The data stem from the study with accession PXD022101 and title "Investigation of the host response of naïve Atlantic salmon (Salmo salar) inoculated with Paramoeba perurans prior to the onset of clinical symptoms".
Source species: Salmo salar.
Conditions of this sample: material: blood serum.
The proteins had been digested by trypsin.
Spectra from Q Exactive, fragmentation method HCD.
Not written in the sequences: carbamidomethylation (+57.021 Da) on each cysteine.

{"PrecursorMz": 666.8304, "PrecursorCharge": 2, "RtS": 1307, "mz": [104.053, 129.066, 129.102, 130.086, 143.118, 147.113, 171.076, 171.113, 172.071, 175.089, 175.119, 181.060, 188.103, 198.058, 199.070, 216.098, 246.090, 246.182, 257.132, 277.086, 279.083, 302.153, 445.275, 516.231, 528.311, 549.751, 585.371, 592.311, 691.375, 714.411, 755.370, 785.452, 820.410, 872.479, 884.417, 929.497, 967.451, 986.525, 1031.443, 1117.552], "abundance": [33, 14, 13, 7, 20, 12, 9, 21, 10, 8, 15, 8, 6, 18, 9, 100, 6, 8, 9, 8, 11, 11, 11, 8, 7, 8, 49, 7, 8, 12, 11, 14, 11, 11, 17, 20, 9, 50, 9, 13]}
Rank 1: TNMGGSAEPTVIR 0.99
Modifications: none | Calculated mass: 1331.6503 Da | Precursor error: -3.1 ppm | Explained intensity: 53% | Backbone bonds with an ion: 8 of 12 | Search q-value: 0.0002 | Measured neutral mass: 1331.646 Da | Order taken from the database: T1-N2, P9-I12
Ion assignments: 104.053 is immonium M | 175.119 is y_1 | 188.103 is a_2 | 199.070 is b_2-NH3 | 216.098 is b_2 | 246.090 is int. NM | 585.371 is y_5 | 714.411 is y_6 | 785.452 is y_7 | 872.479 is y_8 | 929.497 is y_9 | 986.525 is y_10 | 1117.552 is y_11
Probable second peptide in the scan: VAMM[+15.9949]EYM[+15.9949]AQVK, charge 2, m/z 666.80; its peaks: 147.113 is y_1 | 171.113 is b_2 | 246.182 is y_2 | 302.153 is b_3 | 445.275 is y_4 | 592.311 is y_5 | 755.370 is y_6 | 884.417 is y_7